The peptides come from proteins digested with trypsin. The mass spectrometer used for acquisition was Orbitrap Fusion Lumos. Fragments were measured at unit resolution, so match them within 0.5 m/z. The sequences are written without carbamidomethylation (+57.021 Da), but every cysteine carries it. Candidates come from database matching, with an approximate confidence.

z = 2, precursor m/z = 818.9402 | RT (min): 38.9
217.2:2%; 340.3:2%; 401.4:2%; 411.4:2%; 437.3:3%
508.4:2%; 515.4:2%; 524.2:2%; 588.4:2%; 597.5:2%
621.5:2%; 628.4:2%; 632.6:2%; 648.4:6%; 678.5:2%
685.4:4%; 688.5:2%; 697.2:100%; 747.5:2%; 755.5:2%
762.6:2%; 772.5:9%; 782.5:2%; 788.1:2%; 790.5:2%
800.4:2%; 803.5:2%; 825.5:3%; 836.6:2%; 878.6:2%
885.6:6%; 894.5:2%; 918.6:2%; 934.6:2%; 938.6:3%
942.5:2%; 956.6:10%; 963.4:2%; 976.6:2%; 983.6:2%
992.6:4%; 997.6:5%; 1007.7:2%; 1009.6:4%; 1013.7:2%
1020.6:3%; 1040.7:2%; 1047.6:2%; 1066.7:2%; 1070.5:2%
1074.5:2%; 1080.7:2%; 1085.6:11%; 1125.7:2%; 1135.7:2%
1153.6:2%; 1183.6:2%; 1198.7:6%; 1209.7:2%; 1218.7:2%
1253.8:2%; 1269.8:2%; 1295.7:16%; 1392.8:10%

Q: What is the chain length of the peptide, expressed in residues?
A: Its length is 15 residues.

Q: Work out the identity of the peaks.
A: 401.4 (y3), 515.4 (y4), 628.4 (y5), 685.4 (y6), 772.5 (y7), 885.6 (y8), 956.6 (y9), 1085.6 (y10), 1198.7 (y11), 1295.7 (y12), 648.4 (y12++), 1392.8 (y13), 697.2 (y13++), 1009.6 (b10), 938.6 (y9-H2O), 992.6 (b10-NH3), 1218.7 (b12-H2O), 411.4 (a4), 524.2 (a5)

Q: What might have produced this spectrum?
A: LMPPIEALSGLNPER (confidence 99%)

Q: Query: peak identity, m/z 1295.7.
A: Ion: y12. m/z: 1295.7. Corresponds to the last 12 residues (PIEALSGLNPER), charge 1+.

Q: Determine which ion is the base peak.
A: At m/z 697.2: y13++, corresponding to the last 13 residues (PPIEALSGLNPER), charge 2+.

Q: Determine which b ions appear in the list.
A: b10.

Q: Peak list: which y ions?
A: y3, y4, y5, y6, y7, y8, y9, y10, y11, y12 and y13.